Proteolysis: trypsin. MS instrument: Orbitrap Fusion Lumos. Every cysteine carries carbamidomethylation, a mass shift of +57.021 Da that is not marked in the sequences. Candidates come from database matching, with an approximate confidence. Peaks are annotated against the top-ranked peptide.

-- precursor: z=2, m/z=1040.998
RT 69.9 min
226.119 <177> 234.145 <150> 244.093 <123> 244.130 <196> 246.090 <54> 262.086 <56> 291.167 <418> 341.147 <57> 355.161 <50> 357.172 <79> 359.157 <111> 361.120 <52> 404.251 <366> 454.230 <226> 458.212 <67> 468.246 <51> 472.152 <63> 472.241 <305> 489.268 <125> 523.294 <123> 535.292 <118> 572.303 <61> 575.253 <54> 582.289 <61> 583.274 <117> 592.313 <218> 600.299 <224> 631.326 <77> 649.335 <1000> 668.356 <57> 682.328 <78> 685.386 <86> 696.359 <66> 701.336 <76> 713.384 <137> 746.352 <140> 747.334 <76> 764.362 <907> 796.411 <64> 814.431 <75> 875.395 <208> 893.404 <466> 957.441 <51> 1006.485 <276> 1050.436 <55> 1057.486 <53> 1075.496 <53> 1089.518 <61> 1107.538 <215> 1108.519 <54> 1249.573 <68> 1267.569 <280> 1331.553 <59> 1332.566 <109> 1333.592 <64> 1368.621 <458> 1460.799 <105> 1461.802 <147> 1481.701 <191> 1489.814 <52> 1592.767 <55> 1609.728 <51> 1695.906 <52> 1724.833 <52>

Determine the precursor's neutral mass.
Mass (neutral) 2079.981 Da, computed as (m/z − 1.00728) × 2.

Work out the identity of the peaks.
y2	234.145
DQ internal	244.093
DK internal	244.130
GGM internal	246.090
TC internal	262.086
y3	291.167
DKD internal	359.157
N(+0.98)GGM internal	361.120
y4	404.251
b4-H2O	454.230
b4	472.241
y5	535.292
a5	572.303
b5-H2O	582.289
b5-NH3	583.274
y6	592.313
b5	600.299
y7-H2O	631.326
y7	649.335
a6	685.386
b6-NH3	696.359
b6	713.384
y8-H2O	746.352
y8-NH3	747.334
y8	764.362
b7	814.431
y9-H2O	875.395
y9	893.404
b8-NH3	957.441
y10	1006.485
y11-H2O	1089.518
y11	1107.538
y12	1267.569
y13	1368.621
y14	1481.701

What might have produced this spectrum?
IDKDQLTCTIEN(+0.98)GGMLGSK
Estimated probability: 99%
Close rivals: -

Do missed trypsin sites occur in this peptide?
Count: 1. Location: after K3.